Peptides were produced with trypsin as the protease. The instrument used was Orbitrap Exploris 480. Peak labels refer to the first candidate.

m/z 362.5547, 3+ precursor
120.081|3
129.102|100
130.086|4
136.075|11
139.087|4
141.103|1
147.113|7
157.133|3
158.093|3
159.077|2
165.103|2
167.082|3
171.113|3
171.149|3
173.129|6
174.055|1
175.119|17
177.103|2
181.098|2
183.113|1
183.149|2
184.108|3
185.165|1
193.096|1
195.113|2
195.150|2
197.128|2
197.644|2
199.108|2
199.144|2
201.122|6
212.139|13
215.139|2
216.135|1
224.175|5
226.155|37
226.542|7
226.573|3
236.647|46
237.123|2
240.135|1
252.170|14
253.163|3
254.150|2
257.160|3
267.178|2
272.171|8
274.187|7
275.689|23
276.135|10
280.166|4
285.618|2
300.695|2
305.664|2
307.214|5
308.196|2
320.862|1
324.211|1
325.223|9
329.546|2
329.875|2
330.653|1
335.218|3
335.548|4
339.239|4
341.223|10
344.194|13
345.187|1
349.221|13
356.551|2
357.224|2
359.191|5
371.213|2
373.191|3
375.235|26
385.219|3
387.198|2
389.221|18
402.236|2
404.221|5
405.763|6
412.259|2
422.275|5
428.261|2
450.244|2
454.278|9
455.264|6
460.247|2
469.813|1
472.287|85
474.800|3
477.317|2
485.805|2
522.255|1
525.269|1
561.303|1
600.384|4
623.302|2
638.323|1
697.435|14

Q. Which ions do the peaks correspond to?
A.
158.093 → y1-NH3
175.119 → y1
195.113 → b3++
212.139 → b2-CH4SO
236.647 → y4++
257.160 → y2-NH3
274.187 → y2
276.135 → b2
300.695 → y5++
325.223 → b3-CH4SO
339.239 → internal KIP
341.223 → parent-CH4SO+++
349.221 → y6++
356.551 → parent-H2O+++
357.224 → y3-H2O
371.213 → b3-H2O
375.235 → y3
389.221 → b3
405.763 → y7++
422.275 → b4-CH4SO
454.278 → y4-H2O
455.264 → y4-NH3
469.813 → y8++
472.287 → y4
600.384 → y5
697.435 → y6

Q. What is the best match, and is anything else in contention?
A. M(ox)KIPKPTVR 99%

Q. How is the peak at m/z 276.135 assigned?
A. Ion b2 is the peak at m/z 276.135: the first 2 residues (MK), charge 1+.